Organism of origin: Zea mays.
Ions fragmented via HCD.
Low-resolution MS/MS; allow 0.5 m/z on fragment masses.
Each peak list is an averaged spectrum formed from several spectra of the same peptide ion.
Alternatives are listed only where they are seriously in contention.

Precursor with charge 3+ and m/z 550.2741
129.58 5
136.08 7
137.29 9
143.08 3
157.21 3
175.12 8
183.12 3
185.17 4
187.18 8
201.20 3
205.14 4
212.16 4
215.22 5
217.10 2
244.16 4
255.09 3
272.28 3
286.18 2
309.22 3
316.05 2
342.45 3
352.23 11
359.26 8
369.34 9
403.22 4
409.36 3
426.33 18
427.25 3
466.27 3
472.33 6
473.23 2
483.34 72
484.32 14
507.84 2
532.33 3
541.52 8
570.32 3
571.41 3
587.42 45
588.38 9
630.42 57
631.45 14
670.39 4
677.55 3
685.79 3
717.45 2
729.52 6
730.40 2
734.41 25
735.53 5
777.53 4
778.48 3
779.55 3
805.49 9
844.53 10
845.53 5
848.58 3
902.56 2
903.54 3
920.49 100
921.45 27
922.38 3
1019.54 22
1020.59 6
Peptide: RSDLDFADVFGGPPR
Reliability: 0.99
Close rivals: none
Mods: none
Intensity explained: 80%
Cleavages seen: 13 of 14
Residues whose order the peaks leave open: R1-S2
Labelled peaks: 157.21 [y1-H2O+], 175.12 [y1+], 185.17 [y3++], 244.16 [b2+], 272.28 [y2+], 352.23 [y3-NH3+], 359.26 [b3+], 369.34 [y3+], 426.33 [y4+], 427.25 [y4+ isotope], 472.33 [b4+], 473.23 [b4+ isotope], 483.34 [y5+], 484.32 [y5+ isotope], 570.32 [b5-NH3+], 587.42 [b5+], 588.38 [b5+ isotope], 630.42 [y6+], 631.45 [y6+ isotope], 729.52 [y7+], 730.40 [y7+ isotope], 734.41 [b6+], 735.53 [b6+ isotope], 805.49 [b7+], 844.53 [y8+], 845.53 [y8+ isotope], 920.49 [b8+], 921.45 [b8+ isotope], 1019.54 [b9+], 1020.59 [b9+ isotope]